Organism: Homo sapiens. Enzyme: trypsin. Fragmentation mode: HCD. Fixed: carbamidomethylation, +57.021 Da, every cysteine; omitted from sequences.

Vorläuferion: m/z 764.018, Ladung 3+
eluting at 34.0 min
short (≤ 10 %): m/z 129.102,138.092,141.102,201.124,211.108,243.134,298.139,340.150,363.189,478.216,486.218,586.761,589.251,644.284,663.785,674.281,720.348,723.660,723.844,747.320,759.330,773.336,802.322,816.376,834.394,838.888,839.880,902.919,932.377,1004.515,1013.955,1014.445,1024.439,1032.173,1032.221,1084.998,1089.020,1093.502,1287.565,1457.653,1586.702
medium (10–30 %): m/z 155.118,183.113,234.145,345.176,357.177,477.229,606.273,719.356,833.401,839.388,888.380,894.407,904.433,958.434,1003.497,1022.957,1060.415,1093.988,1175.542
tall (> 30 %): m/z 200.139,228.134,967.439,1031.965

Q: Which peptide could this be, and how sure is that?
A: {"NLEEQTERN[+0.9840]GDVANLENESK": "99%"}

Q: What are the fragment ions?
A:
234.145,y2+
363.189,y3+
477.229,y4+
606.273,y5+
719.356,y6+
833.401,y7+
904.433,y8+
1003.497,y9+
1175.542,y11+
723.844,y13++
838.888,y15++
902.919,y16++
967.439,y17++
1031.965,y18++
228.134,b2+
357.177,b3+
486.218,b4+
586.761,b10++
644.284,b11++
1457.653,b13+
129.102,y1-H2O+
345.176,y3-H2O+
589.251,y5-NH3+
816.376,y7-NH3+
894.407,y16-NH3++
958.434,y17-H2O++
1022.957,y18-H2O++
211.108,b2-NH3+
340.150,b3-NH3+
200.139,a2+
243.134,internal LE
839.388,y15++ 13C